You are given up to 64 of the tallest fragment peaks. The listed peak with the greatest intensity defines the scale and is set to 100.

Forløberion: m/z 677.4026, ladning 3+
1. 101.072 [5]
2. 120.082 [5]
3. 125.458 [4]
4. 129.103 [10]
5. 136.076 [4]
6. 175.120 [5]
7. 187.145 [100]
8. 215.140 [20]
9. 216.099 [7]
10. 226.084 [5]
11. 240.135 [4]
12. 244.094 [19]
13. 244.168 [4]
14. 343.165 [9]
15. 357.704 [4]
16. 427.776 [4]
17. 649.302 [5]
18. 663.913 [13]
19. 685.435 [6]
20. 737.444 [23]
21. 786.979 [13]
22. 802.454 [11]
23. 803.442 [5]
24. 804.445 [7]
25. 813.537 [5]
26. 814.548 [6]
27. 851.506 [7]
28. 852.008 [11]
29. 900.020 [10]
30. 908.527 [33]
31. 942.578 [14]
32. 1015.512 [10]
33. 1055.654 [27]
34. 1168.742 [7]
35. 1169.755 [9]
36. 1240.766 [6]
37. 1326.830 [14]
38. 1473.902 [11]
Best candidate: TINEVFSAILEKNLLGLR, very likely
PTMs: none
Elemental formula: C92H156N24O27
Calculated mass: 2029.1572 Da
Error: +14.2 ppm
Explained intensity: 81%
Bond coverage: 11 of 17
Measured neutral mass: 2029.186 Da
Stretches of unproven order: T1-I2, S7-A8, N13-L17
Peak annotations:
m/z 187.15: a2
m/z 908.53: y16 2+
m/z 1055.65: y9
m/z 737.44: y13 2+
m/z 215.14: b2
m/z 244.09: int NE
m/z 942.58: y8
m/z 1326.83: y12
m/z 786.98: y14 2+
m/z 663.91: y12 2+
m/z 852.01: y15 2+ iso1
m/z 1473.90: y13
m/z 900.02: y16-NH3 2+
m/z 343.17: int NEV
m/z 1169.76: y10 iso1
m/z 1168.74: y10
m/z 851.51: y15 2+
m/z 216.10: int NE-CO
m/z 685.44: y6
m/z 175.12: y1
m/z 226.08: int NE-H2O
m/z 120.08: Imm-F
m/z 813.54: y7

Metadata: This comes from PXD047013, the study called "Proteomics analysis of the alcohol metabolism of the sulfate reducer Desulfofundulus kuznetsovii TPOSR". The sample analysed here came from Desulfofundulus sp. TPOSR. Sample details: strain: TPOSR (DSM 110707); genome: GCF_011393055.1; material: cells; treatment: lactate (20 mM) as electron donor; time: mid-exponential phase. Proteolysis was carried out with trypsin. Recorded with HCD fragmentation (instrument: Orbitrap Exploris 480).